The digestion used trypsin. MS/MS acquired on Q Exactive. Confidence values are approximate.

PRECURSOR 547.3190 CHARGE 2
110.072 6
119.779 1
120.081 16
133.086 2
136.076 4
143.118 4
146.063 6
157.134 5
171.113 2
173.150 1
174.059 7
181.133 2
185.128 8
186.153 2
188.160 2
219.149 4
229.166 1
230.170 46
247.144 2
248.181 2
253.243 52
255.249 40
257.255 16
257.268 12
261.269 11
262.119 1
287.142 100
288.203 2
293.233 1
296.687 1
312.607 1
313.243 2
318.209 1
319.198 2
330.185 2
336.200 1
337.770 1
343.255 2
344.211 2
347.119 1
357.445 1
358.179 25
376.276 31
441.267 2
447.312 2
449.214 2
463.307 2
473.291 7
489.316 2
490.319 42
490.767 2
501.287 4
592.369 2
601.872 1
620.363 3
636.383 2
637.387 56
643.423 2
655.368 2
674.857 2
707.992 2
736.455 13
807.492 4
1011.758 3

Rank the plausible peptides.
1) [Acetyl]-MLAVFNK[TMT6plex]	99%

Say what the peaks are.
imm. F at 120.081 | internal-AV-CO at 143.118 | a1 at 146.063 | internal-LA-CO at 157.134 | internal-AV at 171.113 | b1 at 174.059 | internal-LA at 185.128 | internal-VF-CO at 219.149 | intact tag at 230.170 | internal-VF at 247.144 | internal-FN at 262.119 | b2 at 287.142 | a3 at 330.185 | b3 at 358.179 | y1 at 376.276 | y2-NH3 at 473.291 | y2 at 490.319 | y3-NH3 at 620.363 | y3 at 637.387 | y4 at 736.455 | y5 at 807.492

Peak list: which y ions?
y1, y2, y3, y4 and y5.

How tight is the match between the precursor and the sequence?
m/z calculated: 547.3175. Resulting error: +2.7 ppm.

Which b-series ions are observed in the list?
b1, b2 and b3.

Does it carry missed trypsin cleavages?
No missed sites.